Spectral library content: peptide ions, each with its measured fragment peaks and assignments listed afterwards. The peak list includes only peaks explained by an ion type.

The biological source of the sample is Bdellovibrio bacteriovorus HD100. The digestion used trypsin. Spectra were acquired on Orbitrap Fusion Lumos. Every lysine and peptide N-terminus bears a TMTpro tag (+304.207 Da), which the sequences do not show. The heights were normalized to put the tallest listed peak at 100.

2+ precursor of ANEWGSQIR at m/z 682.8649
peak_mz: 271.176 RelativeIntensity: 12 assignment: y2-NH3
peak_mz: 273.118 RelativeIntensity: 6 assignment: int(GSQ)
peak_mz: 288.202 RelativeIntensity: 12 assignment: y2
peak_mz: 305.215 RelativeIntensity: 13 assignment: tag ion
peak_mz: 348.255 RelativeIntensity: 14 assignment: a1
peak_mz: 376.250 RelativeIntensity: 34 assignment: b1
peak_mz: 459.197 RelativeIntensity: 8 assignment: int(WGSQ)
peak_mz: 462.299 RelativeIntensity: 6 assignment: a2
peak_mz: 490.292 RelativeIntensity: 19 assignment: b2
peak_mz: 503.291 RelativeIntensity: 10 assignment: y4
peak_mz: 560.314 RelativeIntensity: 16 assignment: y5
peak_mz: 591.341 RelativeIntensity: 15 assignment: a3
peak_mz: 619.335 RelativeIntensity: 72 assignment: b3
peak_mz: 673.858 RelativeIntensity: 9 assignment: precursor-H2O++
peak_mz: 674.354 RelativeIntensity: 32 assignment: precursor-NH3++
peak_mz: 729.367 RelativeIntensity: 14 assignment: y6-NH3
peak_mz: 746.393 RelativeIntensity: 100 assignment: y6
peak_mz: 777.416 RelativeIntensity: 10 assignment: a4
peak_mz: 805.416 RelativeIntensity: 30 assignment: b4
peak_mz: 862.434 RelativeIntensity: 30 assignment: b5
peak_mz: 875.436 RelativeIntensity: 20 assignment: y7
peak_mz: 921.479 RelativeIntensity: 7 assignment: a6
peak_mz: 931.460 RelativeIntensity: 12 assignment: b6-H2O
peak_mz: 949.472 RelativeIntensity: 23 assignment: b6
peak_mz: 972.449 RelativeIntensity: 19 assignment: y8-NH3
peak_mz: 989.479 RelativeIntensity: 47 assignment: y8
peak_mz: 1059.507 RelativeIntensity: 8 assignment: b7-H2O
peak_mz: 1077.526 RelativeIntensity: 25 assignment: b7
Match confidence: 99%

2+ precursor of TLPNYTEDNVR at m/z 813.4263
peak_mz: 212.102 RelativeIntensity: 3 assignment: int(PN)
peak_mz: 214.118 RelativeIntensity: 2 assignment: int(NV)
peak_mz: 257.160 RelativeIntensity: 3 assignment: y2-NH3
peak_mz: 274.187 RelativeIntensity: 7 assignment: y2
peak_mz: 305.214 RelativeIntensity: 9 assignment: tag ion
peak_mz: 346.123 RelativeIntensity: 3 assignment: int(TED)
peak_mz: 371.203 RelativeIntensity: 11 assignment: y3-NH3
peak_mz: 375.166 RelativeIntensity: 3 assignment: int(PNY)
peak_mz: 378.267 RelativeIntensity: 8 assignment: a1
peak_mz: 388.229 RelativeIntensity: 99 assignment: y3
peak_mz: 406.262 RelativeIntensity: 67 assignment: b1
peak_mz: 476.213 RelativeIntensity: 3 assignment: int(PNYT)
peak_mz: 486.230 RelativeIntensity: 3 assignment: y4-NH3
peak_mz: 491.351 RelativeIntensity: 15 assignment: a2
peak_mz: 501.334 RelativeIntensity: 12 assignment: b2-H2O
peak_mz: 503.256 RelativeIntensity: 27 assignment: y4
peak_mz: 519.346 RelativeIntensity: 64 assignment: b2
peak_mz: 632.297 RelativeIntensity: 5 assignment: y5
peak_mz: 720.283 RelativeIntensity: 6 assignment: int(PNYTED)
peak_mz: 730.440 RelativeIntensity: 21 assignment: b4
peak_mz: 733.346 RelativeIntensity: 10 assignment: y6
peak_mz: 804.419 RelativeIntensity: 12 assignment: precursor-H2O++
peak_mz: 865.511 RelativeIntensity: 7 assignment: a5
peak_mz: 893.505 RelativeIntensity: 12 assignment: b5
peak_mz: 896.412 RelativeIntensity: 9 assignment: y7
peak_mz: 993.425 RelativeIntensity: 6 assignment: y8-NH3
peak_mz: 994.545 RelativeIntensity: 5 assignment: b6
peak_mz: 1010.451 RelativeIntensity: 8 assignment: y8
peak_mz: 1089.490 RelativeIntensity: 3 assignment: y9-H2O
peak_mz: 1090.479 RelativeIntensity: 9 assignment: y9-NH3
peak_mz: 1107.504 RelativeIntensity: 100 assignment: y9
peak_mz: 1123.596 RelativeIntensity: 4 assignment: b7
peak_mz: 1203.561 RelativeIntensity: 3 assignment: y10-NH3
peak_mz: 1220.589 RelativeIntensity: 34 assignment: y10
peak_mz: 1238.622 RelativeIntensity: 14 assignment: b8
peak_mz: 1352.660 RelativeIntensity: 6 assignment: b9
Match confidence: 99%